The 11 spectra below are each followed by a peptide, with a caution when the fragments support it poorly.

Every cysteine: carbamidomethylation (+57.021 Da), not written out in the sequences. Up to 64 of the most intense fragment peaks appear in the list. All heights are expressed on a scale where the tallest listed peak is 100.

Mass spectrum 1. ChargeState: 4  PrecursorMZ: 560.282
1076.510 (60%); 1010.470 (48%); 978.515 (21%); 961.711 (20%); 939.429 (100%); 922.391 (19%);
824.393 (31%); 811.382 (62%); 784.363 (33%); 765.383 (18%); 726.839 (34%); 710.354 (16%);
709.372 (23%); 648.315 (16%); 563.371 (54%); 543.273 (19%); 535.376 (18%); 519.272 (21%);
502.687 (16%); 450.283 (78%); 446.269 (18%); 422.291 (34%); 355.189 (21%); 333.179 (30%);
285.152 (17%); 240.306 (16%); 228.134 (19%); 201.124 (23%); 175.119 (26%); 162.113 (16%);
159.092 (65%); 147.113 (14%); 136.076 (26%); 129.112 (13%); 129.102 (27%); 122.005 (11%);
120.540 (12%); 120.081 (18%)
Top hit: RPPVIWDNLHAN(+0.98)DYDQKR
Probability correct: 0.90
Precursor neutral mass: 2237.099 Da
Order taken from the database: R1-V4, W6-N8, L9-H10, Y14-K17
Ions assigned: 129.112 [a1], 136.076 [imm(Y)], 159.092 [imm(W)], 175.119 [y1], 228.134 [int. NL], 355.189 [y5^2], 422.291 [a4], 450.283 [b4], 535.376 [a5], 563.371 [b5], 709.372 [y5], 765.383 [b13^2], 824.393 [y6], 922.391 [y7-NH3], 939.429 [y7], 978.515 [b8], 1010.470 [y8]

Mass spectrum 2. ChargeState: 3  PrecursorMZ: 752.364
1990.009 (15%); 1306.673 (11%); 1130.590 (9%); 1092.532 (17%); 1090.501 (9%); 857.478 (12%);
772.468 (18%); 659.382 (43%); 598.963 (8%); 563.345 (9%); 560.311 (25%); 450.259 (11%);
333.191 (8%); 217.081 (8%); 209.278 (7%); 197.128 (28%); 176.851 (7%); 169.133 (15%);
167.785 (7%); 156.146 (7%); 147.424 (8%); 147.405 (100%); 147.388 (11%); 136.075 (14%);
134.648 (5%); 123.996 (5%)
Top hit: LRGWYDNGGADM(+15.99)EIVNISAR selected as M+2
Probability correct: 0.85
Other possibilities: other, 0.15
Precursor neutral mass: 2254.070 Da (M+2 peak)
Order taken from the database: L1-A10, D11-E13, N16-I17, S18-R20
Ions assigned: 136.075 [imm(Y)], 333.191 [y3], 560.311 [y5], 659.382 [y6], 772.468 [y7], 1090.501 [b10]

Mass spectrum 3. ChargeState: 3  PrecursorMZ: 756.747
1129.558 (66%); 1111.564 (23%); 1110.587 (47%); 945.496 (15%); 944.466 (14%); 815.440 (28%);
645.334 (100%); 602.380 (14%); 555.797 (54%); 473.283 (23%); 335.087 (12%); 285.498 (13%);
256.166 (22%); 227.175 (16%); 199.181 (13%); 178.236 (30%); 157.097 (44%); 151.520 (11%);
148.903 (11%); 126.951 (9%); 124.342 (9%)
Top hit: LLESVLLEQLGQEGIGDGAGLR selected as M+1
Probability correct: 0.90
Precursor neutral mass: 2267.219 Da (M+1 peak)
Order taken from the database: E3-L10, G11-Q12, G14-I15, G16-D17, G18-R22
Ions assigned: 199.181 [a2], 227.175 [b2], 473.283 [y5], 645.334 [y7], 815.440 [y9], 944.466 [y10], 1111.564 [y12-H2O], 1129.558 [y12]

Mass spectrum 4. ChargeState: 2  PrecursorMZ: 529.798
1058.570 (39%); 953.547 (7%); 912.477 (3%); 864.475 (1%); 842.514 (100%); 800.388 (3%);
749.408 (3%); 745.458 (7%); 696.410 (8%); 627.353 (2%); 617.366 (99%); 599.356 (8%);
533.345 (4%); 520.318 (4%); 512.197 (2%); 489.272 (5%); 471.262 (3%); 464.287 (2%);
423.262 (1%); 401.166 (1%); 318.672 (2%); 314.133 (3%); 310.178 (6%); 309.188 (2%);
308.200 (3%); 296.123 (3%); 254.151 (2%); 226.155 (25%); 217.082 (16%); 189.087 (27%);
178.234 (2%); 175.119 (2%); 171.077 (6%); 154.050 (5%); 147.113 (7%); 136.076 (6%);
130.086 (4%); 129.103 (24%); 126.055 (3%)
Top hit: SEPKPPLYK
Probability correct: 0.99
Precursor neutral mass: 1057.581 Da
Order taken from the database: S1-E2
Ions assigned: 129.103 [y1-H2O], 130.086 [y1-NH3], 136.076 [imm(Y)], 147.113 [y1], 189.087 [a2], 217.082 [b2], 226.155 [int. PK], 296.123 [b3-H2O], 308.200 [int. PPL], 309.188 [y5^2], 310.178 [y2], 314.133 [b3], 318.672 [b6^2], 423.262 [y3], 471.262 [int. PPLY], 520.318 [y4], 533.345 [int. PKPPL], 617.366 [y5], 696.410 [int. PKPPLY], 745.458 [y6], 749.408 [b7], 842.514 [y7], 912.477 [b8], 953.547 [y8-H2O]

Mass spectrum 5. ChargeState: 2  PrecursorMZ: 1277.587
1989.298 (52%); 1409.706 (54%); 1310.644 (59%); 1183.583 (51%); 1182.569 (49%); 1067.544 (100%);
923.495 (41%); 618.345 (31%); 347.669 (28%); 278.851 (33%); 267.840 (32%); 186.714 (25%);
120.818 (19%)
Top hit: WVDANNEEWVQDGSPAHSSTPVK selected as M+1
Probability correct: 0.90
Precursor neutral mass: 2553.159 Da (M+1 peak)
Order taken from the database: W1-W9, G13-S14, P15-H17, S18-K23
Ions assigned: 618.345 [y6], 923.495 [y9], 1067.544 [y11], 1182.569 [y12], 1310.644 [y13], 1409.706 [y14]

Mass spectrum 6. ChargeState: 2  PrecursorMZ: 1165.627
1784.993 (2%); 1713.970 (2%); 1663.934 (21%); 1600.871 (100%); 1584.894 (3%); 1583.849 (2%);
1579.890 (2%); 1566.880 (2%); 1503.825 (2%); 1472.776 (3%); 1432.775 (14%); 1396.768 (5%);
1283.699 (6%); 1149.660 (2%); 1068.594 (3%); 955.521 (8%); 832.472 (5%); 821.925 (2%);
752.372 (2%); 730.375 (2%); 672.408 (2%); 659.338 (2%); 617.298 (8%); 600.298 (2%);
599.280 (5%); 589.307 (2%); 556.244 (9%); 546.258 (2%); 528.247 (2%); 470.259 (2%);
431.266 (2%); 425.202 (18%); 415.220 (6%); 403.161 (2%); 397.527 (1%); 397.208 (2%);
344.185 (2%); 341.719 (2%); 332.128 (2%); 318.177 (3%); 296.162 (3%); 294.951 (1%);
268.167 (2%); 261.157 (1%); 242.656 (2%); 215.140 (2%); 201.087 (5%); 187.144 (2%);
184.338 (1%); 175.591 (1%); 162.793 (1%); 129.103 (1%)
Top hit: TLEAMALPAPADVVAAVSAVLGNK with a sodium ion in place of a proton (+21.982 Da) (unlocalised)
Probability correct: 0.40
Other possibilities: other, 0.60
Precursor neutral mass: 2329.239 Da
Ions assigned: 129.103 [y1-H2O], 187.144 [a2], 201.087 [int. EA], 215.140 [b2], 261.157 [y2], 318.177 [y3], 332.128 [int. EAM], 344.185 [b3], 397.208 [b4-H2O], 415.220 [b4], 431.266 [y4], 528.247 [b5-H2O], 546.258 [b5], 589.307 [a6], 599.280 [b6-H2O], 617.298 [b6], 730.375 [b7], 1432.775 [y15], 1503.825 [y16], 1583.849 [y17-NH3], 1600.871 [y17], 1713.970 [y18], 1784.993 [y19]

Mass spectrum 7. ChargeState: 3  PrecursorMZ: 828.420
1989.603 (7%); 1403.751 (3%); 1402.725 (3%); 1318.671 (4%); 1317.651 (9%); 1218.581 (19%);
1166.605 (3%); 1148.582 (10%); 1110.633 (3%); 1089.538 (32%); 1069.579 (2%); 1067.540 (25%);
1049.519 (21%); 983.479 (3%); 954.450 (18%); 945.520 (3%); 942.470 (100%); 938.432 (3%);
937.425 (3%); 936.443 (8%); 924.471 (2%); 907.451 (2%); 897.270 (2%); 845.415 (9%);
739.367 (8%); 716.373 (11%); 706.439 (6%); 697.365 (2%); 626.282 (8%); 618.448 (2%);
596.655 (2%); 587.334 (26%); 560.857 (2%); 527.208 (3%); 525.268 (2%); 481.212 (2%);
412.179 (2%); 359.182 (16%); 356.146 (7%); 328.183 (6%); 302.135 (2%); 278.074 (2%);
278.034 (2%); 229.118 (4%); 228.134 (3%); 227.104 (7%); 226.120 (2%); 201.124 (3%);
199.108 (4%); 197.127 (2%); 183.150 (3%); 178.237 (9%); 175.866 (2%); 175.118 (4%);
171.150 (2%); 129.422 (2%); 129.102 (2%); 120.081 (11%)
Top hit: LNTPQADDVIVVEFPEEPLW(+15.99)R
Probability correct: 0.65
Other possibilities: LNTPQADDVIVVEFPEEP(+15.99)LWR, 0.05; other, 0.30
Precursor neutral mass: 2482.238 Da
Ions assigned, taking the likeliest candidate: 120.081 [imm(F)], 175.118 [y1], 199.108 [int. TP], 201.124 [int. VE-CO], 226.120 [int. PQ], 227.104 [int. PE], 228.134 [b2], 229.118 [int. VE], 356.146 [int. PEE], 359.182 [y2-H2O], 527.208 [int. PQADD], 587.334 [y4], 626.282 [int. PQADDV], 716.373 [y5], 845.415 [y6], 936.443 [b9-H2O], 937.425 [b9-NH3], 938.432 [b9-NH3 13C], 942.470 [y7], 954.450 [b9], 1049.519 [b10-H2O], 1067.540 [b10], 1089.538 [y8], 1166.605 [b11], 1218.581 [y9], 1317.651 [y10]

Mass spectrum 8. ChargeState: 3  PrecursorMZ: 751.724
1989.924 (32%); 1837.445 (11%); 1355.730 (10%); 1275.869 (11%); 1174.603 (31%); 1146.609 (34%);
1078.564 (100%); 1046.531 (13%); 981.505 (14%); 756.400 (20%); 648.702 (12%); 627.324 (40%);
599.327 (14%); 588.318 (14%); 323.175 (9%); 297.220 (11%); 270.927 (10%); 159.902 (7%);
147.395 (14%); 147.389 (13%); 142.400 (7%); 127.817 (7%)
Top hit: RGAENVPPPQQPPQPAPTNTR selected as M+1
Probability correct: 0.90
Precursor neutral mass: 2252.150 Da (M+1 peak)
Order taken from the database: R1-V6, P7-Q10, P13-Q14, P15-A16, P17-R21
Ions assigned: 588.318 [y5], 599.327 [a6], 627.324 [b6], 756.400 [y7], 981.505 [y9], 1046.531 [b10], 1078.564 [y10], 1146.609 [a11], 1174.603 [b11]

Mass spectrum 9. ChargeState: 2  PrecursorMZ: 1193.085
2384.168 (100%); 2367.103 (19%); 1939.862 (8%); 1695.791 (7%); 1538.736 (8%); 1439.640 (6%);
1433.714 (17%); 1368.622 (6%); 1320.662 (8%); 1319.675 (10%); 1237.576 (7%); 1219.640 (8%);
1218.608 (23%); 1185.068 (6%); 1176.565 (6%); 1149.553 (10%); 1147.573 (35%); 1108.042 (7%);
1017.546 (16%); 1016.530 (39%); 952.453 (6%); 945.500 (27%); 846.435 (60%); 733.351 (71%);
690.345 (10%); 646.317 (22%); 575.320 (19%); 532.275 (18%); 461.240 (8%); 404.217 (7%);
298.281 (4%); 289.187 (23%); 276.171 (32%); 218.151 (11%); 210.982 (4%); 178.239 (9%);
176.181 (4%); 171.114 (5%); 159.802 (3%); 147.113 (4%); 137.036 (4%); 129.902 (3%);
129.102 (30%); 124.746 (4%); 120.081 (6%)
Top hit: GIFKEDNFNTAMAVLSNAGDAAK selected as M+1
Probability correct: 0.99
Precursor neutral mass: 2384.155 Da (M+1 peak)
Order taken from the database: G1-I2, F3-E5, N7-F8
Ions assigned: 120.081 [imm(F)], 129.102 [y1-H2O], 147.113 [y1], 171.114 [b2], 218.151 [y2], 276.171 [int. FK], 289.187 [y3], 404.217 [y4], 461.240 [y5], 532.275 [y6], 575.320 [b5], 646.317 [y7], 690.345 [b6], 733.351 [y8], 846.435 [y9], 945.500 [y10], 1016.530 [y11], 1147.573 [y12], 1218.608 [y13], 1237.576 [b11], 1319.675 [y14], 1368.622 [b12], 1433.714 [y15], 1439.640 [b13], 1538.736 [b14], 2384.168 [parent]

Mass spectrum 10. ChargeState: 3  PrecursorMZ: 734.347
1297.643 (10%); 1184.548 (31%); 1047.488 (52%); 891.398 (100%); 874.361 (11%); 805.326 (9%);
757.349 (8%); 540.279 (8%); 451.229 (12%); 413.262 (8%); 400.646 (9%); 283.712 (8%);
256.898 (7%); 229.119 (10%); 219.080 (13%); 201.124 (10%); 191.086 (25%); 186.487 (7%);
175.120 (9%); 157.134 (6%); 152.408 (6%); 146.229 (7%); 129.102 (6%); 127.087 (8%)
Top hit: M(+15.99)ANTQQNVLHGVPNNDFER selected as M+1
Probability correct: 0.90
Precursor neutral mass: 2200.019 Da (M+1 peak)
Order taken from the database: M1-A2, N3-V8, G11-V12, P13-D16, F17-E18
Ions assigned: 175.120 [y1], 191.086 [a2], 219.080 [b2], 451.229 [y3], 891.398 [y7], 1047.488 [y9], 1184.548 [y10], 1297.643 [y11]

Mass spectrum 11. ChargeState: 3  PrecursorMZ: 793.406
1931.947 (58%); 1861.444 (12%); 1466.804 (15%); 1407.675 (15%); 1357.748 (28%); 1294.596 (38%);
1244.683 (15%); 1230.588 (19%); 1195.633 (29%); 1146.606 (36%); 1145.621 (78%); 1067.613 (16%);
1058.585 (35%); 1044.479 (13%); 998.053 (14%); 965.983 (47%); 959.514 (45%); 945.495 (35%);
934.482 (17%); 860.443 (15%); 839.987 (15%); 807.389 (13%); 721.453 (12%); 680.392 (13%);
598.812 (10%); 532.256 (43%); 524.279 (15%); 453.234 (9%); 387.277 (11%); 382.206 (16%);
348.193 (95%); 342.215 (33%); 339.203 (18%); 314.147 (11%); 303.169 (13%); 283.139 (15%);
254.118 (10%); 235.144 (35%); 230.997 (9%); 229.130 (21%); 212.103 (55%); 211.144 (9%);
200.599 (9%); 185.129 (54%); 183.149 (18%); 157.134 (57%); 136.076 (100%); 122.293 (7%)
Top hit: AIYVPLQNALSVDWM(+15.99)KPEMR selected as M+1
Probability correct: 0.90
Precursor neutral mass: 2377.196 Da (M+1 peak)
Order taken from the database: A1-I2, P5-A9, S11-W14, M15-K16, P17-R20
Ions assigned: 136.076 [imm(Y)], 157.134 [a2], 185.129 [b2], 314.147 [int. QNA], 339.203 [int. PLQ], 348.193 [b3], 532.256 [y4], 807.389 [y6], 965.983 [y16^2], 1294.596 [y10], 1407.675 [y11]

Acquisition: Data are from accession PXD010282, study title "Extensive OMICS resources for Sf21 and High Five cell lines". Organisms in this study: Spodoptera frugiperda and Trichoplusia ni. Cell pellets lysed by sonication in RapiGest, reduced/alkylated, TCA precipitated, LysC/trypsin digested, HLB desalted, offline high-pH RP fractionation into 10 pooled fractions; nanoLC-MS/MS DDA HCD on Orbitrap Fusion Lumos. Digestion: trypsin. Where isotope peaks gave a fragment's charge, it was converted to its singly charged m/z.